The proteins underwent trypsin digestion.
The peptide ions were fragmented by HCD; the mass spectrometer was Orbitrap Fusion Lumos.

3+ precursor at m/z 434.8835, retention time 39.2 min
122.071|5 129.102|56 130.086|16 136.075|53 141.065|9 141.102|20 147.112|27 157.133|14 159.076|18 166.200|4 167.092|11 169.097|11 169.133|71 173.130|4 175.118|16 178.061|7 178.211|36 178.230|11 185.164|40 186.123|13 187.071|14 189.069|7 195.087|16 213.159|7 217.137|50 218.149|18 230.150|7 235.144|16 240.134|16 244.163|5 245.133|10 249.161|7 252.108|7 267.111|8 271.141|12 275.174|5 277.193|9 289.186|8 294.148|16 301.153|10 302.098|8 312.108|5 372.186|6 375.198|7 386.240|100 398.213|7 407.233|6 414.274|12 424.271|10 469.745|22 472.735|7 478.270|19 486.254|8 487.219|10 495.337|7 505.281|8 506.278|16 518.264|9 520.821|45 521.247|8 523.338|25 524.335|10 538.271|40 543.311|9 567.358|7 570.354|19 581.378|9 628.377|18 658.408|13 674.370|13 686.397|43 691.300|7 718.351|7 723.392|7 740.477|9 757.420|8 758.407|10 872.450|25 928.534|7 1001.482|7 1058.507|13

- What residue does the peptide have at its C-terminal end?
  K = lysine.

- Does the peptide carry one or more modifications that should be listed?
  Yes, the peptide is modified: a diglycine remnant of ubiquitin on K7.

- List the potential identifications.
  LMGEDEK[+114.0429]PAAK
Probability: 99%

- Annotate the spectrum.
  147.112 [y1] | 218.149 [y2] | 289.186 [y3] | 386.240 [y4] | 628.377 [y5] | 757.420 [y6] | 872.450 [y7] | 1001.482 [y8] | 1058.507 [y9] | 245.133 [b2] | 129.102 [y1-H2O] | 130.086 [y1-NH3] | 521.247 [y9-NH3++] | 217.137 [a2] | 240.134 [int PAA] | 302.098 [int GED]
Likely co-fragmented peptide: RPAVVYIGSAGKPHER, charge 4, m/z 434.99; its peaks: 175.118 [y1] | 523.338 [b5] | 538.271 [y4] | 686.397 [b6] | 723.392 [y6]